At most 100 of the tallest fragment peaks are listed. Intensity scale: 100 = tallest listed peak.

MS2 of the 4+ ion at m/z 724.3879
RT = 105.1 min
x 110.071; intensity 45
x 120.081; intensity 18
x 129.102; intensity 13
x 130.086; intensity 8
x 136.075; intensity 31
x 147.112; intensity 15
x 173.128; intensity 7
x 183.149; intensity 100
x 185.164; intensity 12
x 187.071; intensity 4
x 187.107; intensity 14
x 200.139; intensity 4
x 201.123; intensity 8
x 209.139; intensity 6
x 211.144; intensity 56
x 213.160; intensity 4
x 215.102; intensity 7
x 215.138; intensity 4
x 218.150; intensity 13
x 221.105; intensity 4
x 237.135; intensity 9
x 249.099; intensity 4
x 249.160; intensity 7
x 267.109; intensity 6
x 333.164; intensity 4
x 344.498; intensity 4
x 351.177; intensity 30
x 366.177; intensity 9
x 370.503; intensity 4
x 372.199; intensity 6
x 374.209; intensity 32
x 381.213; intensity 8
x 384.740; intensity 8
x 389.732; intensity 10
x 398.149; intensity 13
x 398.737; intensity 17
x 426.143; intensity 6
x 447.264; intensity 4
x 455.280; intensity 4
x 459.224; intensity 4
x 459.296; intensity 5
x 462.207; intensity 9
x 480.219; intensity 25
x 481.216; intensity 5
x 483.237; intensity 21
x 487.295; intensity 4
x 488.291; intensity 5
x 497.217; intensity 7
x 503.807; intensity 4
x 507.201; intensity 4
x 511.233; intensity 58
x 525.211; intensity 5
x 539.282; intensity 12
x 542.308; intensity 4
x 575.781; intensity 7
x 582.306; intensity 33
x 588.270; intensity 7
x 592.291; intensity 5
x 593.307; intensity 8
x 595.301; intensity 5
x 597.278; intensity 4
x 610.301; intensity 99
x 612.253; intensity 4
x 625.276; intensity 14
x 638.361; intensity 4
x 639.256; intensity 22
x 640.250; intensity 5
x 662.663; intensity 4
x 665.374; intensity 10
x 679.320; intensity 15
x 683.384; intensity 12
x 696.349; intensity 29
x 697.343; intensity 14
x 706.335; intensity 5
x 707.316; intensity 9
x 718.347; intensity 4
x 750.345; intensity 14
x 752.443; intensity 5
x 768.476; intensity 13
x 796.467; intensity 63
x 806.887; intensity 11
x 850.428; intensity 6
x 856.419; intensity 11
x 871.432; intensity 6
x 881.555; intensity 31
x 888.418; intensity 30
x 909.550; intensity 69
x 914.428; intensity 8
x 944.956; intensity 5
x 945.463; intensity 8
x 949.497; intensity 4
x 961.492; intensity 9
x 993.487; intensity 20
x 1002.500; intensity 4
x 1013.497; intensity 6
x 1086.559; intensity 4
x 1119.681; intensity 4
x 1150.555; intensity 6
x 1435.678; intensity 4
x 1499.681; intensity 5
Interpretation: GGTRPITLIPIYIGYEHVM(ox)EVGTYAK
Posterior probability: 0.90
Lower-ranked matches: none found
Elemental formula: C133H208N32O38S
Monoisotopic mass: 2893.5048 Da
Mass error: +6.1 ppm
Cleavages seen: 15 of 25
Protein match: Glycerol-3-phosphate acyltransferase (plsB, P58130)
Precursor neutral mass: 2893.522 Da
Peak assignments:
110.071 immonium H
129.102 y1-H2O+
130.086 y1-NH3+
136.075 immonium Y
147.112 y1+
200.139 y2-H2O+
201.123 y2-NH3+
218.150 y2+
366.177 EHV internal
372.199 b4+
374.209 PIY internal
381.213 y3+
389.732 b8-H2O++
398.737 b8++
455.280 b9++
487.295 IPIY internal
503.807 b10++
539.282 y5+
575.781 y10++
662.663 y17+++
665.374 b7-H2O+
683.384 b7+
718.347 y13-CH4SO++
750.345 y13++
768.476 a8+
796.467 b8+
806.887 y14++
850.428 y8-CH4SO+
856.419 y15-CH4SO++
881.555 a9+
888.418 y15++
909.550 b9+
914.428 y8+
944.956 y16++
945.463 y16++ iso1
949.497 y9-CH4SO+
961.492 y17-CH4SO++
993.487 y17++
1013.497 y9+
1086.559 y10-CH4SO+
1119.681 b11+
1150.555 y10+
1435.678 y13-CH4SO+
1499.681 y13+

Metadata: Digest: trypsin. Note that the instrument was Q Exactive.